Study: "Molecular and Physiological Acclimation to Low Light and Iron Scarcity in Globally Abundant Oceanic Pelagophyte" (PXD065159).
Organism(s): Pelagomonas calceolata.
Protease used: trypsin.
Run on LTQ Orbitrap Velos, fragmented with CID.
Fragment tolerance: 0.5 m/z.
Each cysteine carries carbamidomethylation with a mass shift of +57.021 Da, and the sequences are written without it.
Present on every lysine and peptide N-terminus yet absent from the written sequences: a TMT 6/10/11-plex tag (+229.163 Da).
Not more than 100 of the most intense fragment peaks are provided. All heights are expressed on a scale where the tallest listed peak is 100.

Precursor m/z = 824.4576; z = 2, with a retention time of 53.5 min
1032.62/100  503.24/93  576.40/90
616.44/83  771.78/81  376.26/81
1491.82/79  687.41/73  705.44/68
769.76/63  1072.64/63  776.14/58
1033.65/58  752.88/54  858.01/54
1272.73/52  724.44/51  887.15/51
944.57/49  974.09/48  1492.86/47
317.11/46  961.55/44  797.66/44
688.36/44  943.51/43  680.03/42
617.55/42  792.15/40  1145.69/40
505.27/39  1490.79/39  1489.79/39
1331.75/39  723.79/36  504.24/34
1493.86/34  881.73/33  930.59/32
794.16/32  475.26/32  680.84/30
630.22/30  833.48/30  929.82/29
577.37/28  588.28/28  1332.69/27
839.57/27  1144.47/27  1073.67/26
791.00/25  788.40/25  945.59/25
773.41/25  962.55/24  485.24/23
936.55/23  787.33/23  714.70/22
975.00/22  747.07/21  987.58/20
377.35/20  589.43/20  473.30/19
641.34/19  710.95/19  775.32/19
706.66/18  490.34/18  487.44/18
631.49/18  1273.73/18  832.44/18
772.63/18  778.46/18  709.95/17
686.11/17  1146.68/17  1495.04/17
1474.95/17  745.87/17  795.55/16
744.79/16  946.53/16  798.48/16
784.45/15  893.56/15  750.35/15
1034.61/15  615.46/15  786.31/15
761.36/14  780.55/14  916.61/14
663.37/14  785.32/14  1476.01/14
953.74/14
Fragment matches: y(1) (376.26) | y(2) (505.27) | y(3) (576.40) | y(4) (705.44) | y(5) (833.48) | y(6) (961.55) | y(7) (1032.62) | y(8) (1145.69) | y(9) (1331.75) | b(1) (317.11) | b(2) (503.24) | b(3) (616.44) | b(4) (687.41) | b(6) (943.51) | b(7) (1072.64) | b(9) (1272.73) | b(2)-H2O (485.24) | a(2) (475.26) | y(1)+i (377.35) | b(2)+i (504.24) | y(3)+i (577.37) | b(3)+i (617.55) | y(6)+i (962.55) | y(7)+i (1033.65) | b(7)+i (1073.67) | y(8)+i (1146.68) | b(9)+i (1273.73) | y(9)+i (1332.69)
Best candidate: SWLAQQEAEK 99%
Mods: only the fixed ones
Elemental formula: C68[13C]8H120N16[15N]2O22
Calculated mass: 1646.9034 Da
Precursor error: -1.6 ppm
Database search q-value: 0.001
Precursor neutral mass: 1646.901 Da